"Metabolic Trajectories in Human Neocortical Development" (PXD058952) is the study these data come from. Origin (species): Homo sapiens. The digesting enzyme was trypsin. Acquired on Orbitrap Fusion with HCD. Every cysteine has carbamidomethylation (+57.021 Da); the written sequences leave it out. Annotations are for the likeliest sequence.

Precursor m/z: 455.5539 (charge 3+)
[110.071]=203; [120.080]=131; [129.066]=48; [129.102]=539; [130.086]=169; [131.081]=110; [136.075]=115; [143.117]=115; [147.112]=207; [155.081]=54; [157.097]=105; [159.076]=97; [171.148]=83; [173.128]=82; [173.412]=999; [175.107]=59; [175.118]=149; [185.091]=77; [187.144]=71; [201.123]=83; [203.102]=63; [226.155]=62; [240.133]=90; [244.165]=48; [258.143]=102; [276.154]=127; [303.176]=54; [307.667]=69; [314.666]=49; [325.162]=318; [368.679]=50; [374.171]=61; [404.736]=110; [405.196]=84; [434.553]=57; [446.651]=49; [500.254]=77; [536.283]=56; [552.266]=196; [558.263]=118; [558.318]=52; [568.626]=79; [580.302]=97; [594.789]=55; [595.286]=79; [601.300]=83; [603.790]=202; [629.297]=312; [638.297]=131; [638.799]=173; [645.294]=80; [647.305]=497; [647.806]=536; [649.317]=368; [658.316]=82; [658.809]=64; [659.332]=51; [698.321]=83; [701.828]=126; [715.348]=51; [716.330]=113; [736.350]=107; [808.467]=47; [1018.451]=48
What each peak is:
147.112 y1
276.154 y2
405.196 y3
203.102 y3^2
552.266 y4
649.317 y5
325.162 y5^2
736.350 y6
368.679 y6^2
603.790 y11^2
647.305 y12^2
159.076 b2
500.254 b6
629.297 b7
716.330 b8
129.102 y1-H2O
130.086 y1-NH3
258.143 y2-H2O
594.789 y11-H2O^2
638.297 y12-H2O^2
698.321 b8-H2O
131.081 a2
601.300 a7
129.066 internal-GA
157.097 internal-SP-CO
185.091 internal-SP
374.171 internal-PFE
120.080 imm F
595.286 y11-H2O^2 13C
638.799 y12-H2O^2 13C
647.806 y12^2 13C
Best hit: ASGRGAESPFEEK - very high
Mods: none | Calculated monoisotopic mass: 1363.6368 Da | Precursor mass error: +2.2 ppm | Share of listed intensity explained: 60% | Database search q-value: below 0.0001 | Protein: Microtubule-associated protein 1B (MAP1B, P46821) | Residues: 1420-1432 | Residues the ladder does not order: G3-A6